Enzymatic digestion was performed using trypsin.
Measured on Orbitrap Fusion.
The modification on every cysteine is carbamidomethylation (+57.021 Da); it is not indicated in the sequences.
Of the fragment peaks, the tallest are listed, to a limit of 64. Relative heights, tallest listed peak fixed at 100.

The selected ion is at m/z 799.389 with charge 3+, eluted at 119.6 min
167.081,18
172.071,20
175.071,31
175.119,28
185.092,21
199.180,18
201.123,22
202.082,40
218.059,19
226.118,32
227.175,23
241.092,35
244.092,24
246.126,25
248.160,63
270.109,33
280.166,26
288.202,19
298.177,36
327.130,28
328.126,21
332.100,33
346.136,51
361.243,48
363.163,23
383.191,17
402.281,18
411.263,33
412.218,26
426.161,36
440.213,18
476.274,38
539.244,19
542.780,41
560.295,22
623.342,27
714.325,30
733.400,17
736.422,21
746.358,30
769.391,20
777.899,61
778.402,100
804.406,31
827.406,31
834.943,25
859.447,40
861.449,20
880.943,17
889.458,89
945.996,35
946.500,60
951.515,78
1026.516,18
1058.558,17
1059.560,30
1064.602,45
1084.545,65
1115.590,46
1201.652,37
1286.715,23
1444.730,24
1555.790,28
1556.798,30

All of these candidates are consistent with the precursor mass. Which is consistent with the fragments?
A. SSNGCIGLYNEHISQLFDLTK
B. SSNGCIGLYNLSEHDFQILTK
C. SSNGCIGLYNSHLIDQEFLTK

A
Matched ions (b and y): 14 for A, 8 for B and 8 for C.

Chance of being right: 99%
Identified fragments: y15²⁺ 889.458 | y8 951.515 | y2 248.160 | y16²⁺ M+1 946.500 | b4 346.136 | y3 361.243 | y9 1064.602 | y4 476.274 | y10 1201.652 | y16²⁺ 945.996 | internal NGC 332.100 | b2 175.071 | y13²⁺ 804.406 | b13-H2O²⁺ 714.325 | y5 623.342 | y12 1444.730 | b4-H2O 328.126 | y6 736.422 | y15-NH3²⁺ 880.943
Likely also present: SNPSLLILPGDGIGPEVMAEVRK, 3+, precursor 798.10. Ions: b2 202.082 | y3 402.281 | y6 733.400 | y9 1058.558 | y10 1115.590